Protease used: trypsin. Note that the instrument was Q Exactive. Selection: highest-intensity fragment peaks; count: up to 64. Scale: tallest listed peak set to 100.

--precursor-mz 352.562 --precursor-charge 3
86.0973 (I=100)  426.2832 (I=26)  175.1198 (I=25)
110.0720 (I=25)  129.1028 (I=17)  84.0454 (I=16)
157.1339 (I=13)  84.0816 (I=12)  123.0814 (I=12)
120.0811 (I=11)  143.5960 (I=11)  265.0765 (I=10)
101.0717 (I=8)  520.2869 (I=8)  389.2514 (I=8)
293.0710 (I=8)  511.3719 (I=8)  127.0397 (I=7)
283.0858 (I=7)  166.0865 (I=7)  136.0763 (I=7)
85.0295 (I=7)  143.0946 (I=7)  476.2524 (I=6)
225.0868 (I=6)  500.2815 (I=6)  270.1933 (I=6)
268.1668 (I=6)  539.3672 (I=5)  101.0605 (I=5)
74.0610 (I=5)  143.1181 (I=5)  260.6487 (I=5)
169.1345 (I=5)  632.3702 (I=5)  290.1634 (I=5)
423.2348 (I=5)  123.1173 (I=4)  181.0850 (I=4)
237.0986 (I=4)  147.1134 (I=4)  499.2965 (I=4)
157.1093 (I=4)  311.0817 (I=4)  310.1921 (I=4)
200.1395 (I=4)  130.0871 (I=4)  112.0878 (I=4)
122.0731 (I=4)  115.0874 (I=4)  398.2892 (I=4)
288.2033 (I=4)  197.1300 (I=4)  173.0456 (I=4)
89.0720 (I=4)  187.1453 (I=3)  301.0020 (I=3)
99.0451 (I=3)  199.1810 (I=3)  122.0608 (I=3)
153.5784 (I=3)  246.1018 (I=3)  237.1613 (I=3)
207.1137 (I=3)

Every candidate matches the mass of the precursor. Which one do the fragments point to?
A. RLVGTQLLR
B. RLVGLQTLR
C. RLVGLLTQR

B = RLVGLQTLR.

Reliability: 99%
Interpreted peaks: imm. L/I at 86.10, b4 at 426.28, y1 at 175.12, imm. Q-17 at 84.05, imm. Q at 101.07, y3 at 389.25, a5 at 511.37, y4-17 at 500.28, b2 at 270.19, b5 at 539.37, imm. T at 74.06, y4-18 at 499.30, y1-18 at 157.11, imm. R-17 at 112.09, a4 at 398.29, y2 at 288.20